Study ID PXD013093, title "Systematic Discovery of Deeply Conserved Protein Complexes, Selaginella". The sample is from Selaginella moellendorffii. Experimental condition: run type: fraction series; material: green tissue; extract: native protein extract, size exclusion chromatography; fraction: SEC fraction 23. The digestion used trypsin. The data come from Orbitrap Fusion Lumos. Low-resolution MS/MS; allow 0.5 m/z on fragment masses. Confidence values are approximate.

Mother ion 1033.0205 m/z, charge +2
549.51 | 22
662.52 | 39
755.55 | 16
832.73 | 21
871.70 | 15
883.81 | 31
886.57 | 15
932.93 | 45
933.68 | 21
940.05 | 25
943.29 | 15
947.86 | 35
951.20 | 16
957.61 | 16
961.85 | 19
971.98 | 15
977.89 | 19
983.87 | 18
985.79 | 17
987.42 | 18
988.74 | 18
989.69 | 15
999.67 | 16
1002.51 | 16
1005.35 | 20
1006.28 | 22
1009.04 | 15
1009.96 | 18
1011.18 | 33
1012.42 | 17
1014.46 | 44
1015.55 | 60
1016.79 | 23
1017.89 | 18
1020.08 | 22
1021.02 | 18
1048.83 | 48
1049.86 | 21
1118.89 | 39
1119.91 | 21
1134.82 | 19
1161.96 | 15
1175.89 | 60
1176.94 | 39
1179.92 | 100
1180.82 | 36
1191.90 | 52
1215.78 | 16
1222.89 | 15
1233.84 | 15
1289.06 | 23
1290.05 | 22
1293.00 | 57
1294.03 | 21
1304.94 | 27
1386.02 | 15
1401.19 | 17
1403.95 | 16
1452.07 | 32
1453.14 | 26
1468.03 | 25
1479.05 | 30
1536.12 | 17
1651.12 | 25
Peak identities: 549.51 y5 | 662.52 y6 | 832.73 y8 | 947.86 y9 | 1048.83 y10 | 1179.92 y11 | 1293.00 y12 | 1479.05 y14 | 1536.12 y15 | 1651.12 y16 | 883.81 y17^2 | 983.87 y19^2 | 886.57 b9 | 1118.89 b11 | 1233.84 b12 | 1304.94 b13 | 1403.95 b14 | 755.55 b8-18 | 999.67 b10-18 | 1215.78 b12-18 | 1049.86 y10 iso1 | 1119.91 b11 iso1 | 1180.82 y11 iso1 | 1294.03 y12 iso1
Candidate peptides:
* VSIDN(deam)GGEIMTDAVLFAVGR, 95%
Monoisotopic mass: 2064.0198 Da; Precursor mass error: +3.2 ppm; Share of listed intensity explained: 42%; Backbone bonds with an ion: 13 of 19; Order not shown by the fragments: S2-I3, G7-E8, F16-R20